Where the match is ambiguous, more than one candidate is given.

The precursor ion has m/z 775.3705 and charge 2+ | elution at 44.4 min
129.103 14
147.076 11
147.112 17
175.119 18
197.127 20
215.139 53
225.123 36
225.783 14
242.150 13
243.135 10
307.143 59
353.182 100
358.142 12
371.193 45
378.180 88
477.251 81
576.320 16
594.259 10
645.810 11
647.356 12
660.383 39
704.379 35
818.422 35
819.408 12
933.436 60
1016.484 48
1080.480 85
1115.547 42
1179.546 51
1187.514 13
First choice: ELQVM[Oxidation]DNGAVVAC[Carbamidomethyl]K 0.99
Modifications: oxidation on M5 and carbamidomethylation on C13; Molecular formula: C63H108N18O23S2; Calculated mass: 1548.7276 Da; Mass error: -0.8 ppm; Share of listed intensity explained: 85%; Backbone bonds with an ion: 12 of 13; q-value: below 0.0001; Protein: Pathogenesis-related protein 5-like (A0A3Q7H2L1); Residues: 167-180; Taxon: Solanum lycopersicum; Precursor neutral mass: 1548.726 Da; Residues the ladder does not order: E1-L2
Fragment assignments:
129.103 14 y1-H2O
147.076 11 unknown
147.112 17 y1
175.119 18 unknown
197.127 20 unknown
215.139 53 a2
225.123 36 b2-H2O
225.783 14 unknown
242.150 13 internal-LQ
243.135 10 b2
307.143 59 y2
353.182 100 b3-H2O
358.142 12 unknown
371.193 45 b3
378.180 88 y3
477.251 81 y4
576.320 16 y5
594.259 10 unknown
645.810 11 unknown
647.356 12 y6
660.383 39 unknown
704.379 35 y7
818.422 35 y8
819.408 12 unknown
933.436 60 y9
1016.484 48 y10-CH4SO
1080.480 85 y10
1115.547 42 y11-CH4SO
1179.546 51 y11
1187.514 13 unknown

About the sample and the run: The material is from Solanum lycopersicum. Proteolytic enzyme: trypsin. The spectra were recorded on Q Exactive.